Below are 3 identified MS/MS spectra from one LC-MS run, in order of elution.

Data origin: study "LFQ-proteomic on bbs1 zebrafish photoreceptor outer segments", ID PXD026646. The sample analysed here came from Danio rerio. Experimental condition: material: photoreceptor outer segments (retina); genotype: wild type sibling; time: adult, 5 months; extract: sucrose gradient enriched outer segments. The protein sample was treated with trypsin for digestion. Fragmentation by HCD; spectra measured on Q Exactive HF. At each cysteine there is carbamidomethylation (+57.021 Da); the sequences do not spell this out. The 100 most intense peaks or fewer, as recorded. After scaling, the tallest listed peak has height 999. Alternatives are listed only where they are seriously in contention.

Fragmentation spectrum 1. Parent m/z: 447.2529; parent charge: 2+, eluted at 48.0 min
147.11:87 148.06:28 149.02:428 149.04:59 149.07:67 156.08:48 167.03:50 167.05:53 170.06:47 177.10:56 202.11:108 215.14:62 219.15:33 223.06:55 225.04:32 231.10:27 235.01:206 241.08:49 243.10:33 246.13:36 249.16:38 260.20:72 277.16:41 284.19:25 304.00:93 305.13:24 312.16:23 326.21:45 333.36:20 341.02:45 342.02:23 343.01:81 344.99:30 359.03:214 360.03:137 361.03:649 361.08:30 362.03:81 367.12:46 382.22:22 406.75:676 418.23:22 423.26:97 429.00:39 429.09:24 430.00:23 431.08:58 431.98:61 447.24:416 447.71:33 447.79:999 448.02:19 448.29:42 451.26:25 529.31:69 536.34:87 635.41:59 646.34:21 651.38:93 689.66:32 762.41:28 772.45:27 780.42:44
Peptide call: EEVLYIK
Est. probability: 0.90
Lower-ranked matches: nothing close
Precursor error: +0.7 ppm; Protein: Tubulin-specific chaperone A (tbca, Q7ZV25); Species: Danio rerio
Identified fragments: 423.26 -> y3+; 147.11 -> y1+; 536.34 -> y4+; 260.20 -> y2+; 635.41 -> y5+; 241.08 -> b2-H2O+; 231.10 -> a2+

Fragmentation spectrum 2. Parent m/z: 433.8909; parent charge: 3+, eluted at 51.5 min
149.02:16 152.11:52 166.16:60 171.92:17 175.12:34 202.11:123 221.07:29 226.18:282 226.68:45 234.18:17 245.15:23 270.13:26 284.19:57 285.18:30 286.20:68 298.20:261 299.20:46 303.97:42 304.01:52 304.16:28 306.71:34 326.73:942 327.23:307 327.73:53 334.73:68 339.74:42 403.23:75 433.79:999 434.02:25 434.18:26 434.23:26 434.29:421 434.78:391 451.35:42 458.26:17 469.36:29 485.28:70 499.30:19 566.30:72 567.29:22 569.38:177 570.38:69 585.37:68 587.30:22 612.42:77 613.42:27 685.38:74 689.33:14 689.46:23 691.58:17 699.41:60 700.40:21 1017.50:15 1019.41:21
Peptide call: KLTDEFYVER
Est. probability: 0.90
Lower-ranked matches: nothing close
Precursor error: +0.2 ppm; Protein: Nucleoredoxin-like protein 1 (nxnl1, A5PMF7); Species: Danio rerio
Identified fragments: 403.23 -> y3+; 566.30 -> y4+; 175.12 -> y1+; 304.16 -> y2+; 587.30 -> b5+; 458.26 -> b4+

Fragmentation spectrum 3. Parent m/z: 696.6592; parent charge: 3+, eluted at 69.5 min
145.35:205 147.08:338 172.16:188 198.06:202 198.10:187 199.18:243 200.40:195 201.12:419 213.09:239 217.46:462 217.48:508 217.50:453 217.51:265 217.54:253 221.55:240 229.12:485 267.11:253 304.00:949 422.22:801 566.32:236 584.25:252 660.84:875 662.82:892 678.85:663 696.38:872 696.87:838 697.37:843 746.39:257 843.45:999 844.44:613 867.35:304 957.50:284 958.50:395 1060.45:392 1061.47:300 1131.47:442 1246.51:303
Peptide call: VETMHDFEAANPDELELK
Est. probability: 0.90
Lower-ranked matches: nothing close
Precursor error: +1.9 ppm; Protein: Amphiphysin isoform X1 (amph, A0A8M3AXC2); Species: Danio rerio
Identified fragments: 843.45 -> y7+; 422.22 -> y7++; 229.12 -> b2+; 1131.47 -> b10+; 201.12 -> a2+; 1060.45 -> b9+; 957.50 -> y8+; 746.39 -> y6+; 584.25 -> int PDELE